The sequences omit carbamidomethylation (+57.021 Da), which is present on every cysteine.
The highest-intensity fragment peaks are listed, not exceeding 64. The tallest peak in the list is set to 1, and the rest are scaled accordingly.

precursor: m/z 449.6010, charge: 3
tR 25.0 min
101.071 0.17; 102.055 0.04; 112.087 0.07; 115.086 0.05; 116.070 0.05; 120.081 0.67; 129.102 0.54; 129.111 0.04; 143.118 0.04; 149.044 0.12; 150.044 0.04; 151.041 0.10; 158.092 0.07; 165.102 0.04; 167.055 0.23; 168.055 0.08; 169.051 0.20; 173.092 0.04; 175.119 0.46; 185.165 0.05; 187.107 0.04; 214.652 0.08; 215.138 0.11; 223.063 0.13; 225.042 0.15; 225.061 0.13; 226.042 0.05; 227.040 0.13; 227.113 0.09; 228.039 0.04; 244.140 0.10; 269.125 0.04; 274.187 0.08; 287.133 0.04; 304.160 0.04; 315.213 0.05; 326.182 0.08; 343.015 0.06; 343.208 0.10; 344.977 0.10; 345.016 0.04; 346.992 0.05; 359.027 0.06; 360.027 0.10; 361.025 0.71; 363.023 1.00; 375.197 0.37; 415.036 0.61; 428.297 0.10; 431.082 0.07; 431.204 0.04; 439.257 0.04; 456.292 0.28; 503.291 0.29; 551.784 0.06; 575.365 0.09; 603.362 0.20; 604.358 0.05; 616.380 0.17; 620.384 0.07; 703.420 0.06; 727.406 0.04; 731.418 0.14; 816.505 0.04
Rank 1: SRVIFQLKAER
Estimated probability: 99%
Other candidates: none
PTMs: none
Chemical formula: C60H103N19O16
Precursor error: -1.4 ppm
Cleavages seen: 9 of 10
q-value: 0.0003
Precursor neutral mass: 1345.781 Da
Stretches of unproven order: S1-R2
Ion assignments:
101.071 Imm-Q
102.055 Imm-E
112.087 Imm-R-NH3
120.081 Imm-F
158.092 y1-NH3+
175.119 y1+
227.113 b2-NH3+
244.140 b2+
287.133 y2-NH3+
304.160 y2+
315.213 a3+
326.182 b3-NH3+
343.208 b3+
375.197 y3+
428.297 a4+
456.292 b4+
503.291 y4+
575.365 a5+
603.362 b5+
616.380 y5+
703.420 a6+
727.406 y6-NH3+
731.418 b6+

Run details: Biological source: Mus musculus. Digestion was done with trypsin. Instrument used: Q Exactive HF. Fragmentation used: HCD.